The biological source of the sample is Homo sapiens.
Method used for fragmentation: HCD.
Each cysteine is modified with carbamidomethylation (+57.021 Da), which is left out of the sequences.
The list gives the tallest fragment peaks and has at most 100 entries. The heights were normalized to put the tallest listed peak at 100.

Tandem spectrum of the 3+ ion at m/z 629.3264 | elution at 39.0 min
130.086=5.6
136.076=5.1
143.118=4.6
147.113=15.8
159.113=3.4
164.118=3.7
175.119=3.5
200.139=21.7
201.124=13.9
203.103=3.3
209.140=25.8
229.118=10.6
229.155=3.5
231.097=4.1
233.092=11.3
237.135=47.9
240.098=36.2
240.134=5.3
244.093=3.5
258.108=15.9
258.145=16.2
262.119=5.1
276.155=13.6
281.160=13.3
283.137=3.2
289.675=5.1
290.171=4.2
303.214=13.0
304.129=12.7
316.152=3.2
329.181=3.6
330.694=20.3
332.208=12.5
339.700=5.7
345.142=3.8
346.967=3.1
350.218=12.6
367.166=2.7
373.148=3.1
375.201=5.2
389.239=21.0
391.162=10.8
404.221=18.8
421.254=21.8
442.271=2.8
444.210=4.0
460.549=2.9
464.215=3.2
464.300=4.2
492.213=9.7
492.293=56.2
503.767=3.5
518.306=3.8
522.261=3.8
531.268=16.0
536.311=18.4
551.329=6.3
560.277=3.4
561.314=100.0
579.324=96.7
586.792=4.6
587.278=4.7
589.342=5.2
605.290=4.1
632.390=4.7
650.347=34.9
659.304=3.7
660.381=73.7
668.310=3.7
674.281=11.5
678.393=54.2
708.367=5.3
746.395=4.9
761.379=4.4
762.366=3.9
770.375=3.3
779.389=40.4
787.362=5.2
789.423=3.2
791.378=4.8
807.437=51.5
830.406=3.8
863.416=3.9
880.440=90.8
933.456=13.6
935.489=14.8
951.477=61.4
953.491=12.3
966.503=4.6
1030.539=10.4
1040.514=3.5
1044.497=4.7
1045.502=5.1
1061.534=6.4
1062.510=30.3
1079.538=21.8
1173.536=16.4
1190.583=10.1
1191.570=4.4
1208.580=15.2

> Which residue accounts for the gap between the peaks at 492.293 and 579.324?
The two peaks differ by 87.031; this matches serine (S), residue mass 87.032.

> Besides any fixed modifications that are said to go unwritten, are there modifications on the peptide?
No, there is none to report.

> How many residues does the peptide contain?
Residue count: 17.

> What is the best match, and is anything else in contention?
#1 HVLAASVEQATENFLEK (confidence 99%)

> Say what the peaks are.
* 147.113 = y1
* 276.155 = y2
* 389.239 = y3
* 536.311 = y4
* 650.347 = y5
* 779.389 = y6
* 880.440 = y7
* 951.477 = y8
* 1079.538 = y9
* 1208.580 = y10
* 237.135 = b2
* 350.218 = b3
* 421.254 = b4
* 492.293 = b5
* 579.324 = b6
* 678.393 = b7
* 339.700 = b7²⁺
* 807.437 = b8
* 404.221 = b8²⁺
* 935.489 = b9
* 503.767 = b10²⁺
* 130.086 = y1-NH3
* 258.145 = y2-H2O
* 761.379 = y6-H2O
* 762.366 = y6-NH3
* 863.416 = y7-NH3
* 1061.534 = y9-H2O
* 1062.510 = y9-NH3
* 531.268 = y9-H2O²⁺
* 332.208 = b3-H2O
* 561.314 = b6-H2O
* 281.160 = b6-H2O²⁺
* 660.381 = b7-H2O
* 330.694 = b7-H2O²⁺
* 789.423 = b8-H2O
* 209.140 = a2
* 464.300 = a5
* 551.329 = a6
* 201.124 = internal VE-CO
* 203.103 = internal TE-CO
* 229.118 = internal VE
* 231.097 = internal TE
* 240.098 = internal EQ-H2O
* 244.093 = internal EN
* 258.108 = internal EQ
* 262.119 = internal NF
* 316.152 = internal SVE
* 329.181 = internal AASV
* 345.142 = internal TEN
* 373.148 = internal ENF-H2O
* 375.201 = internal NFL
* 391.162 = internal ENF
* 444.210 = internal SVEQ